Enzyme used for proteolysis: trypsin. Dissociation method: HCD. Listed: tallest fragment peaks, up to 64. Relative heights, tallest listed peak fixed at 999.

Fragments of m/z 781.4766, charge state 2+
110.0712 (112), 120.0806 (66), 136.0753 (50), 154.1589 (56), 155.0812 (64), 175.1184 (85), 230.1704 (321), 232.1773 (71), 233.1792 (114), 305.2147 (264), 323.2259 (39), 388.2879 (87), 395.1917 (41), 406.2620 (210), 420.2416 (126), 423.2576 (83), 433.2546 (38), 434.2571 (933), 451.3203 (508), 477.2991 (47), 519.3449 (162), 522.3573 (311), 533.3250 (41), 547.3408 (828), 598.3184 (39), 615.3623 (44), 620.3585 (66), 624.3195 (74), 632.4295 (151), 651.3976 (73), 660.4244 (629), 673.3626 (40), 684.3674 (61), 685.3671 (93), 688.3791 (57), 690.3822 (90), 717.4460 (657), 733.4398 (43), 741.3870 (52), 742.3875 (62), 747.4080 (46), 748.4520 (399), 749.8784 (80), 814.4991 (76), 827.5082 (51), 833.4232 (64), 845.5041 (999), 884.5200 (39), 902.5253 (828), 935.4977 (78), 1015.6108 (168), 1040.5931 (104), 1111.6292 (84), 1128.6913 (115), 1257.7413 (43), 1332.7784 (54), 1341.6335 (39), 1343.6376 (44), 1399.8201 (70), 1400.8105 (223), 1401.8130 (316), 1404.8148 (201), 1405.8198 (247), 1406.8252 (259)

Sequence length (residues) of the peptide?
The peptide is 9 residues long.

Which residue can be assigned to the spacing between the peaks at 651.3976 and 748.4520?
The match is proline (P): gap 97.0544, residue mass 97.0528.

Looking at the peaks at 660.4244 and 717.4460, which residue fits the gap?
The peaks are 57.0216 apart, matching glycine (G) with residue mass 57.0215.

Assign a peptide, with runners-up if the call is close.
[+304.2071]-ELLGPPEAK[+304.2071] 99%

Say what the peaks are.
451.3203	y1
522.3573	y2
651.3976	y3
748.4520	y4
845.5041	y5
423.2576	y5(2+)
902.5253	y6
1015.6108	y7
1128.6913	y8
434.2571	b1
547.3408	b2
660.4244	b3
717.4460	b4
814.4991	b5
1040.5931	b7
1111.6292	b8
884.5200	y6-H2O
406.2620	a1
519.3449	a2
632.4295	a3
155.0812	internal GP
395.1917	internal PPEA
305.2147	whole tag